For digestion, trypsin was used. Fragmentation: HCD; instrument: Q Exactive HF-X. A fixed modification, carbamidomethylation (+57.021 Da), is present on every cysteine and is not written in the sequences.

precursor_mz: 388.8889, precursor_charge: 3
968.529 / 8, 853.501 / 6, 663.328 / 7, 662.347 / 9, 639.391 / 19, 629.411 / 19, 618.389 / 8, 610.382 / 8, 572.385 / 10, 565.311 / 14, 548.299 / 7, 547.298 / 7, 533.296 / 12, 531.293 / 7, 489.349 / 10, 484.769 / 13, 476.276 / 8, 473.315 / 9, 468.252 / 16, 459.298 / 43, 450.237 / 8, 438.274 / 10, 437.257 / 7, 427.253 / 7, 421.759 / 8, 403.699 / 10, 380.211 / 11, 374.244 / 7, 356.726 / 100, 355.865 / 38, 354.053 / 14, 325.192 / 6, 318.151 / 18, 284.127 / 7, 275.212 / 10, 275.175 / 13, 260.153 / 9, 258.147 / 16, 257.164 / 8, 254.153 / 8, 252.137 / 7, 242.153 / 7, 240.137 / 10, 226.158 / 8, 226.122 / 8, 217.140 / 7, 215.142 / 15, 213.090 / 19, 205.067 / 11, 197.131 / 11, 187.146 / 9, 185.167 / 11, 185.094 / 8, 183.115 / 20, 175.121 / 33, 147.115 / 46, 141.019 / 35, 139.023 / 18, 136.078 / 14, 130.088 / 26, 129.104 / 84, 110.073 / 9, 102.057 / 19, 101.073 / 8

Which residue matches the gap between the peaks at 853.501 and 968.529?
The distance between the peaks is 115.028, which fits the residue mass of aspartate (D), 115.027.

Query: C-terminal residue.
That is lysine (K).

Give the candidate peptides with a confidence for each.
VPDATAHVNLK [99%]

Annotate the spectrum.
  110.073 immonium H
  129.104 y1-H2O+
  130.088 y1-NH3+
  147.115 y1+
  197.131 b2+
  355.865 y10+++
  374.244 y3+
  427.253 y8++
  473.315 y4+
  484.769 y9++
  533.296 y10++
  610.382 y5+
  853.501 y8+
  968.529 y9+